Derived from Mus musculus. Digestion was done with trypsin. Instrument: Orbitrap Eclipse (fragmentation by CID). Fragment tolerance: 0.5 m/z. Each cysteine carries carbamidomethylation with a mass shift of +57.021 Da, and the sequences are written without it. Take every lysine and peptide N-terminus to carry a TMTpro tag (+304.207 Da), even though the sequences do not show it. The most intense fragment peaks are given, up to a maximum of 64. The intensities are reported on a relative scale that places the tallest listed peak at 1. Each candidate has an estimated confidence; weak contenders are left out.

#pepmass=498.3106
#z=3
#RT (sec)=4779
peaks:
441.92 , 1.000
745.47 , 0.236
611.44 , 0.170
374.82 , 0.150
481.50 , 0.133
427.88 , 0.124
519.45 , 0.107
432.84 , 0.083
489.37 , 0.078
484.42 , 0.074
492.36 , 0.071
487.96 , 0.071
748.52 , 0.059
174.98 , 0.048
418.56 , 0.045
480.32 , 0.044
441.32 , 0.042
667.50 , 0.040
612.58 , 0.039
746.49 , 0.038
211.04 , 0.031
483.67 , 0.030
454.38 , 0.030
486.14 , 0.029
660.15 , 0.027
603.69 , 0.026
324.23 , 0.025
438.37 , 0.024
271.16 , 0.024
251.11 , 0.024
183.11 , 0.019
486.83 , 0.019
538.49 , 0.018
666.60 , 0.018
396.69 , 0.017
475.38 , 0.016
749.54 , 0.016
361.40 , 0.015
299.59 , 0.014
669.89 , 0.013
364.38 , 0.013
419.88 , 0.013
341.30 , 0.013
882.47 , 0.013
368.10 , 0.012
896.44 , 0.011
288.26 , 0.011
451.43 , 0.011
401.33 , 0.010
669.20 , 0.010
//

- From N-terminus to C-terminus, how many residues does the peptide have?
  10 residues in total.

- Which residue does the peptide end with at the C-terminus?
  That is arginine (R).

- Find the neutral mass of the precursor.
  From (m/z − 1.00728) × 3 we get 1491.910 Da.

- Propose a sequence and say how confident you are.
  LTPEHLPLLR, confident, 99%

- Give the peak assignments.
  y_2-NH3	271.16
y_6++	374.82
b_5-H2O++	432.84
b_5++	441.92
y_4-H2O	480.32
y_8++	487.96
b_6-H2O++	489.37
p-H2O+++	492.36
b_2	519.45
b_8++	603.69
y_5	611.44
y_5 13C	612.58
b_9++	660.15
b_4	745.47
b_4 13C	746.49
y_6	748.52
y_6 13C	749.54

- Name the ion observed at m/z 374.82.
  The ion at m/z 374.82 is y_6++, corresponding to the last 6 residues (HLPLLR), charge 2+.

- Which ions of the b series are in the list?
  b2, b4, b5, b8 and b9.

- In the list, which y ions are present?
  y5, y6 and y8.

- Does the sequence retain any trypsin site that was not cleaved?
  None.